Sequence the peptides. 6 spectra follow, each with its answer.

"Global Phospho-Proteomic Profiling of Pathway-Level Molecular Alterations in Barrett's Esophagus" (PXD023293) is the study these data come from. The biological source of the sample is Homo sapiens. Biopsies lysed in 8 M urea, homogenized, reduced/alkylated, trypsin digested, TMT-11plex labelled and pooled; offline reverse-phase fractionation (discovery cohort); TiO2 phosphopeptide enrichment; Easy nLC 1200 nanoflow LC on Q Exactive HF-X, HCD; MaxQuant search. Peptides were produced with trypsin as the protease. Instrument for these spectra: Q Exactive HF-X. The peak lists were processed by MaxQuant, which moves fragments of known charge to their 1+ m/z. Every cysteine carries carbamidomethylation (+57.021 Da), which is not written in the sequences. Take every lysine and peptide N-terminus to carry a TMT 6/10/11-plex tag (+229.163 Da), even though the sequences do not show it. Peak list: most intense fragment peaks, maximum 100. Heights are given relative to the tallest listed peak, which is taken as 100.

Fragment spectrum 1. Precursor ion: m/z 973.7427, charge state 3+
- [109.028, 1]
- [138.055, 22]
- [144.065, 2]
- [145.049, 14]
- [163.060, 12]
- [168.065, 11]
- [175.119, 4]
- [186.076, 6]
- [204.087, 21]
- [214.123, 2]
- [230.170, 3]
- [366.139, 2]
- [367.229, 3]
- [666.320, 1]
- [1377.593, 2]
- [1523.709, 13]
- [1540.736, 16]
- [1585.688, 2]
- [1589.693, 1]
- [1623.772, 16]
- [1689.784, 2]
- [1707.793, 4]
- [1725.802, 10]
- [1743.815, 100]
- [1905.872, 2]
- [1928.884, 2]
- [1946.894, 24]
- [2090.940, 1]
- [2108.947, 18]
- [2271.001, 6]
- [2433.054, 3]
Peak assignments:
175.119 → y1
666.320 → y6
367.229 → b1
138.055 → HexNAc fragment
144.065 → HexNAc fragment
168.065 → HexNAc-2H2O
186.076 → HexNAc-H2O
204.087 → HexNAc
366.139 → HexHexNAc
1540.736 → Y0
1743.815 → Y1
1946.894 → Y2
2108.947 → Y3
2271.001 → Y4
2433.054 → Y5
230.170 → cleaved tag
Best match: HSN[+1378.4757]GSYSAFGER
P(correct): 90%
Mods: an N-glycan of composition HexNAc2Hex6 on N3 | Molecular formula: C115[13C]4H184N21[15N]O62 | Matched intensity: 74% | Species: Homo sapiens

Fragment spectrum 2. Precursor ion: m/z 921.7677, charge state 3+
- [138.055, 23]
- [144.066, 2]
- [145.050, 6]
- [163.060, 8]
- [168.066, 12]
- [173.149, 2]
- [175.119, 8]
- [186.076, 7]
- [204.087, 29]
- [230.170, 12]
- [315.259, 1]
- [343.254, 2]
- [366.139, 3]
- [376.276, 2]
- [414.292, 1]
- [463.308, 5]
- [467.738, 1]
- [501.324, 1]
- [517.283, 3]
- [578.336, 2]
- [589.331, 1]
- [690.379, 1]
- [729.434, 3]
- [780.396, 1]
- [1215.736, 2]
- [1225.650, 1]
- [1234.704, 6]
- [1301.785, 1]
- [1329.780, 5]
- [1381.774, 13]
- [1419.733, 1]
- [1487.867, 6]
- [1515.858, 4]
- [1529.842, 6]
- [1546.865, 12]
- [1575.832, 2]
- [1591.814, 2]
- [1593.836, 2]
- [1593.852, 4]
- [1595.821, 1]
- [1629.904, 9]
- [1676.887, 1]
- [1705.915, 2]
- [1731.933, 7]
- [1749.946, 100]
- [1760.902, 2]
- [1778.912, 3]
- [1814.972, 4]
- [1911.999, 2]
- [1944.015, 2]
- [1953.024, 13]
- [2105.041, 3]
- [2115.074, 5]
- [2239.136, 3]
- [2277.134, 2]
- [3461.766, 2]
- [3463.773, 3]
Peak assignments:
175.119 → y1
589.331 → y5
690.379 → y6
517.283 → b3
138.055 → HexNAc fragment
144.066 → HexNAc fragment
168.066 → HexNAc-2H2O
186.076 → HexNAc-H2O
204.087 → HexNAc
366.139 → HexHexNAc
1546.865 → Y0
1749.946 → Y1
1953.024 → Y2
2115.074 → Y3
2277.134 → Y4
230.170 → cleaved tag
Best match: TGEIN[+1216.4229]ITSIVDR
P(correct): 90%
Mods: an N-glycan of composition HexNAc2Hex5 on N5 | Molecular formula: C109[13C]4H192N19[15N]O58 | Matched intensity: 64% | Species: Homo sapiens

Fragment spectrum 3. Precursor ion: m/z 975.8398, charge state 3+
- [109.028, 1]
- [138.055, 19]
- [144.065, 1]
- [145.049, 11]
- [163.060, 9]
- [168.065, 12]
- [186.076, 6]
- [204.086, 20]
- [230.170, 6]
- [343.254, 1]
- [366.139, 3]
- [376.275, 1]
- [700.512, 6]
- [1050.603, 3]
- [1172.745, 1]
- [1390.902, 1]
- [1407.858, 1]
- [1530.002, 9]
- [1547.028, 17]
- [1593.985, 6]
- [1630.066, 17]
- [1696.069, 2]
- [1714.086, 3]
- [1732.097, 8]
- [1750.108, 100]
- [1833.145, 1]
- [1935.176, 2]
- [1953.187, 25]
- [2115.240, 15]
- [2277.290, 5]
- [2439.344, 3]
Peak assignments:
376.275 → y1
343.254 → b1
700.512 → b2
138.055 → HexNAc fragment
144.065 → HexNAc fragment
168.065 → HexNAc-2H2O
186.076 → HexNAc-H2O
204.086 → HexNAc
366.139 → HexHexNAc
1547.028 → Y0
1750.108 → Y1
1953.187 → Y2
2115.240 → Y3
2277.290 → Y4
2439.344 → Y5
230.170 → cleaved tag
Best match: LKPLFN[+1378.4757]K
P(correct): 90%
Mods: an N-glycan of composition HexNAc2Hex6 on N6 | Molecular formula: C118[13C]12H216N15[15N]3O55 | Matched intensity: 76% | Species: Homo sapiens

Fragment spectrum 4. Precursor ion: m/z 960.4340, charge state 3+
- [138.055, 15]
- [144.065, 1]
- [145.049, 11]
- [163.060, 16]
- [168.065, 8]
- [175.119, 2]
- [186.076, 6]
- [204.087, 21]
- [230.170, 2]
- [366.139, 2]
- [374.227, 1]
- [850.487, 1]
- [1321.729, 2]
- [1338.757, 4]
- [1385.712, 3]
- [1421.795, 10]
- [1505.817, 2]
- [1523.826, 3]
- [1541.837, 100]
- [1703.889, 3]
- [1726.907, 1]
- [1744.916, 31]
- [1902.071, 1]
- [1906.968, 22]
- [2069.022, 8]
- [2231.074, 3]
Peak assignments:
175.119 → y1
374.227 → b2
850.487 → b6
138.055 → HexNAc fragment
144.065 → HexNAc fragment
168.065 → HexNAc-2H2O
186.076 → HexNAc-H2O
204.087 → HexNAc
366.139 → HexHexNAc
1338.757 → Y0
1541.837 → Y1
1744.916 → Y2
1906.968 → Y3
2069.022 → Y4
2231.074 → Y5
230.170 → cleaved tag
Best match: GSLSYLN[+1540.5285]VTR
P(correct): 90%
Mods: an N-glycan of composition HexNAc2Hex7 on N7 | Molecular formula: C114[13C]4H196N17[15N]O63 | Matched intensity: 82% | Species: Homo sapiens

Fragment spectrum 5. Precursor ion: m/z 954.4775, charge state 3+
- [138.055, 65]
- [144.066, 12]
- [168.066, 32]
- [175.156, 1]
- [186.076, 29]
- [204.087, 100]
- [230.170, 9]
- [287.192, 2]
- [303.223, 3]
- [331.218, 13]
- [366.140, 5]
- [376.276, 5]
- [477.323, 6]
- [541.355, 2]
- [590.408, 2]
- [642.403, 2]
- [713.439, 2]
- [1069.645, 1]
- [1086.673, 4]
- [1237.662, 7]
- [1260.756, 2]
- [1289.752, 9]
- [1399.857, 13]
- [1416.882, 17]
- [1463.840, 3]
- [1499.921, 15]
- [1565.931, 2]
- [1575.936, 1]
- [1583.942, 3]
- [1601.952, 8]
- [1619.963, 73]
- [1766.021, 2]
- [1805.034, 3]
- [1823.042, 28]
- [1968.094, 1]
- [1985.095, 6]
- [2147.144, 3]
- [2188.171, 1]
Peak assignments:
376.276 → y1
477.323 → y2
590.408 → y3
1086.673 → y8
331.218 → b1
541.355 → b3
642.403 → b4
713.439 → b5
287.192 → y3-NH3++
1069.645 → y8-NH3
303.223 → a1
138.055 → HexNAc fragment
144.066 → HexNAc fragment
168.066 → HexNAc-2H2O
186.076 → HexNAc-H2O
204.087 → HexNAc
366.140 → HexHexNAc
1416.882 → Y0
1619.963 → Y1
1766.021 → Y1+Fuc
1823.042 → Y2
1985.095 → Y3
2147.144 → Y4
230.170 → cleaved tag
Best match: TPLTAN[+1444.5339]ITK
P(correct): 90%
Mods: an N-glycan of composition HexNAc4Hex3Fuc1 on N6 | Molecular formula: C114[13C]8H207N17[15N]2O57 | Matched intensity: 86%

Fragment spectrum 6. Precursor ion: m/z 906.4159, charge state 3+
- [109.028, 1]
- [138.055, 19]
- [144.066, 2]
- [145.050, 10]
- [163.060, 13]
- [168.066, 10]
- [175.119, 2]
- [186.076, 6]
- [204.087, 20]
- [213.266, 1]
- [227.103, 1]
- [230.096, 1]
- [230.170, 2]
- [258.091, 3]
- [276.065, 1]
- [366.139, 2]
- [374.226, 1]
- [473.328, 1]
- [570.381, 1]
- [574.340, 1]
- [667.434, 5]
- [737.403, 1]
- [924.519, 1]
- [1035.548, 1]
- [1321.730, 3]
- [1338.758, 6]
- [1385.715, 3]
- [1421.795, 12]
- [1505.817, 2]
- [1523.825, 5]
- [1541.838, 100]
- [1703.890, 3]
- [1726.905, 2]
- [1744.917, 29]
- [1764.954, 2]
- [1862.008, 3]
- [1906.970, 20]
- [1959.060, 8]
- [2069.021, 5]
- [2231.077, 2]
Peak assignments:
175.119 → y1
374.226 → b2
574.340 → b4
737.403 → b5
1035.548 → y9-NH3
138.055 → HexNAc fragment
144.066 → HexNAc fragment
168.066 → HexNAc-2H2O
186.076 → HexNAc-H2O
204.087 → HexNAc
366.139 → HexHexNAc
1338.758 → Y0
1541.838 → Y1
1744.917 → Y2
1906.970 → Y3
2069.021 → Y4
2231.077 → Y5
230.170 → cleaved tag
Best match: GSLSYLN[+1378.4757]VTR
P(correct): 90%
Mods: an N-glycan of composition HexNAc2Hex6 on N7 | Molecular formula: C108[13C]4H186N17[15N]O58 | Matched intensity: 73% | Species: Homo sapiens